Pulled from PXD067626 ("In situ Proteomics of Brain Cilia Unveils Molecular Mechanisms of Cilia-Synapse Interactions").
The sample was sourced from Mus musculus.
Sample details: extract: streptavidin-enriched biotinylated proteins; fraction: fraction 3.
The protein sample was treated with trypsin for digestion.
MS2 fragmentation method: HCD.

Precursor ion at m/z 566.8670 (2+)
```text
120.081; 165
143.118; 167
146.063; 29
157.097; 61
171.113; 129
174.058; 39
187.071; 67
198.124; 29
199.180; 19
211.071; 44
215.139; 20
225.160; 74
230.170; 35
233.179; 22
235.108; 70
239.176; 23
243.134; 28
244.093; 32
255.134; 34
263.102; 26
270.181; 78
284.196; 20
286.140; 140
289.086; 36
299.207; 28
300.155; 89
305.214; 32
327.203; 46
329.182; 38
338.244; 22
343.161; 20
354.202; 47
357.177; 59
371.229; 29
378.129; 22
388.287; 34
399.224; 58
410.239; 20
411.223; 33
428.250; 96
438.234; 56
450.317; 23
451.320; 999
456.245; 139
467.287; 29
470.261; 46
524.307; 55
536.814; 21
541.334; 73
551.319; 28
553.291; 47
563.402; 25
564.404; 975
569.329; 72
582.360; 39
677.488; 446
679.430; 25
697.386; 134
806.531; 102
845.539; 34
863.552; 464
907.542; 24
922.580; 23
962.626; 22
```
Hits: {"GLVGEIIK(+304.21)": 0.99}
Mods: a TMTpro tag on K8
Formula: C46[13C]7H94N10[15N]2O14
Mass error: +0.6 ppm
Bonds covered: 6 of 7
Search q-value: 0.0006
Precursor neutral mass: 1131.719 Da
Residues the ladder does not order: G1-L2
Matched peaks:
* 143.118 = a2
* 157.097 = internal-VG
* 171.113 = b2
* 187.071 = internal-GE
* 215.139 = internal-EI-CO
* 243.134 = internal-EI
* 270.181 = b3
* 286.140 = internal-VGE
* 299.207 = a4
* 300.155 = internal-GEI
* 305.214 = tag ion
* 327.203 = b4
* 399.224 = internal-LVGE
* 428.250 = a5
* 438.234 = b5-H2O
* 451.320 = y1
* 456.245 = b5
* 541.334 = a6
* 551.319 = b6-H2O
* 564.404 = y2
* 569.329 = b6
* 677.488 = y3
* 806.531 = y4
* 845.539 = y5-H2O
* 863.552 = y5
* 962.626 = y6